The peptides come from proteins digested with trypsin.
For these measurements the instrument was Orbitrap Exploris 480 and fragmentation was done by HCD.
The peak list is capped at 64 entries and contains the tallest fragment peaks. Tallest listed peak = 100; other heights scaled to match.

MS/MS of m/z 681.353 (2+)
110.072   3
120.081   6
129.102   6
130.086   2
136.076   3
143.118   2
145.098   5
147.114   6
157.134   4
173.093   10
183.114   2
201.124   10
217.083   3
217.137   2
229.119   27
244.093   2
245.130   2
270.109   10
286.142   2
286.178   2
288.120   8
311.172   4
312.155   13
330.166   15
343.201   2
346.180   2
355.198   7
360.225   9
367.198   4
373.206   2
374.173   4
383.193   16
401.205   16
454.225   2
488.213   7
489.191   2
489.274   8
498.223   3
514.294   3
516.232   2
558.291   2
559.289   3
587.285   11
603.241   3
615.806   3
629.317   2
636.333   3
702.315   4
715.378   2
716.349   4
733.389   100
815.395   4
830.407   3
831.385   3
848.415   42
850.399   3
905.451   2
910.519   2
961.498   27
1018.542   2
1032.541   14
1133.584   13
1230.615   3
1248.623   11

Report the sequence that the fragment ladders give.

The neutral mass is 1360.691 Da for the 2+ precursor at m/z 681.353.

y ions read from the C-terminal end; the starting point is water plus a proton (19.018):
y1 147.114: +128.096 = K
y3 360.225: +213.111 = maybe G + R, or N + V; order not shown
y4 489.274: +129.049 = E
y5 636.333: +147.059 = F
y6 733.389: +97.056 = P
y7 848.415: +115.026 = D
y8 961.498: +113.083 = L/I
y9 1032.541: +71.043 = A
y10 1133.584: +101.043 = T
y11 1248.623: +115.039 = D
Between the last y ion and the whole peptide (MH+): 113.08 = L/I

b ladder, starting at 1.007 for a proton, read from the N-terminus:
b2 229.119: +228.112 = maybe D + L/I, or E + V, or M + P; order not shown
b3 330.166: +101.047 = T
b4 401.205: +71.039 = A
b5 514.294: +113.089 = L/I
b6 629.317: +115.023 = D

Result: LDTALDPFE<gap 213.111>K, incomplete where a mass is shown. Leu and Ile weigh the same, so both are written L.

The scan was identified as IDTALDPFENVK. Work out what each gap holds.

Gap 213.111 -> NV (213.111)
The whole peptide comes to 1360.687 Da, against 1360.691 measured.

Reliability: firm
Peak annotations:
| m/z | ion |
|---|---|
| 733.389 | y6 |
| 848.415 | y7 |
| 961.498 | y8 |
| 229.119 | b2 |
| 401.205 | b4 |
| 383.193 | b4-H2O |
| 330.166 | b3 |
| 1032.541 | y9 |
| 312.155 | b3-H2O |
| 1133.584 | y10 |
| 587.285 | internal-PFENV |
| 1248.623 | y11 |
| 201.124 | a2 |
| 173.093 | internal-TA |
| 270.109 | internal-DTA-H2O |
| 360.225 | y3 |
| 288.120 | internal-DTA |
| 489.274 | y4 |
| 488.213 | internal-PFEN |
| 129.102 | y1-H2O |
| 120.081 | F immonium |
| 147.114 | y1 |
| 145.098 | internal-TA-CO |
| 374.173 | internal-PFE |
| 367.198 | y6 2+ |
| 636.333 | y5 |
| 830.407 | y7-H2O |
| 615.806 | y11-H2O 2+ |
| 514.294 | b5 |
| 831.385 | y7-NH3 |
| 217.083 | internal-DT |
| 1230.615 | y11-H2O |
| 130.086 | y1-NH3 |
| 343.201 | y3-NH3 |
| 715.378 | y6-H2O |
| 629.317 | b6 |
| 558.291 | y10-H2O 2+ |
| 245.130 | internal-PF |
| 244.093 | internal-EN |
| 286.178 | internal-TAL |